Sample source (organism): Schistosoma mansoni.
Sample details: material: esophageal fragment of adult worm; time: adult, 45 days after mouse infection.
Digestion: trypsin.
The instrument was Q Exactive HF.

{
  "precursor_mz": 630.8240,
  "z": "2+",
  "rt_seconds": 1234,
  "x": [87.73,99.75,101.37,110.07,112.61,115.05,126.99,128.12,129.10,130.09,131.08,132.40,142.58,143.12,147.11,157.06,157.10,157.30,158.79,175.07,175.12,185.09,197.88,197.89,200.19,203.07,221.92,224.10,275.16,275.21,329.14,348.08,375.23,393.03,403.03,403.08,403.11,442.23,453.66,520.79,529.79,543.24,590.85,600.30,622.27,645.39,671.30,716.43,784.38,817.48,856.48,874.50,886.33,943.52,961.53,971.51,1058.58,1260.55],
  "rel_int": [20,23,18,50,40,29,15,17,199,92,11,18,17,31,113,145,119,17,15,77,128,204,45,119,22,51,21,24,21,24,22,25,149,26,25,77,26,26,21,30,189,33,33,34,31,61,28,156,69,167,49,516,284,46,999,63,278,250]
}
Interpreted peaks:
y1-H2O: 129.10
y1-NH3: 130.09
y1: 147.11
internal PS-CO: 157.10
a2: 175.07
internal PS: 185.09
b2: 203.07
y2: 275.21
internal AEQ: 329.14
internal AEQL: 442.23
y10-H2O++: 520.79
y10++: 529.79
internal PSGTAE: 543.24
y5: 645.39
y6: 716.43
y7: 817.48
y8-H2O: 856.48
y8: 874.50
y9-H2O: 943.52
y9: 961.53
y10: 1058.58
Ranked matches:
#1 SDPSGTAEQLKK: 99%
PTMs: none; Elemental formula: C52H89N15O21; Monoisotopic mass: 1259.6357 Da; Precursor error: -1.8 ppm; Intensity explained: 63%; Cleavages seen: 8 of 11; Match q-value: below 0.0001; Organism: Schistosoma mansoni; Neutral mass: 1259.633 Da